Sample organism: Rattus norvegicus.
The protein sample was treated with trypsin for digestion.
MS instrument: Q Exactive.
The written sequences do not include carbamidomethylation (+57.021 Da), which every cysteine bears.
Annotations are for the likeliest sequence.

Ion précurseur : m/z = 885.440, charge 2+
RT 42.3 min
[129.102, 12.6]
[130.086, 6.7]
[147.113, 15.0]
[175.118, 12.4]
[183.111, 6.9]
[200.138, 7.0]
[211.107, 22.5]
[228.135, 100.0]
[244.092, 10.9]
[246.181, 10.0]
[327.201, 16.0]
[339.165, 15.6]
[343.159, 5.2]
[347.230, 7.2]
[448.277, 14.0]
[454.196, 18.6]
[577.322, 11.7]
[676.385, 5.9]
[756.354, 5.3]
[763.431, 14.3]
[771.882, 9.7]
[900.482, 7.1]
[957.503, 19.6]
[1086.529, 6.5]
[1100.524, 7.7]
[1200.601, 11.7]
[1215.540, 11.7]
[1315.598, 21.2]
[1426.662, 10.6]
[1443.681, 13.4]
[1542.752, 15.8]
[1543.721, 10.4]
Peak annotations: y1 at 147.113, y2 at 246.181, y3 at 347.230, y4 at 448.277, y5 at 577.322, y6 at 676.385, y7 at 763.431, y8 at 900.482, y9 at 957.503, y10 at 1086.529, y11 at 1200.601, y12 at 1315.598, y13 at 1443.681, y14 at 1542.752, y14^2+ at 771.882, b2 at 228.135, b3 at 327.201, y1-H2O at 129.102, y1-NH3 at 130.086, y13-NH3 at 1426.662, b2-NH3 at 211.107, a2 at 200.138, internal QD at 244.092
Top hit: VQVQDNEGHSVETTVK (confidence 0.90)
Modifications: none
Theoretical neutral mass: 1768.8592 Da
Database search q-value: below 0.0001
Protein: Filamin A (Flna, A0A8I5ZV49)
Position in protein: 709-724
Neutral mass: 1768.865 Da
Residues the ladder does not order: V1-Q2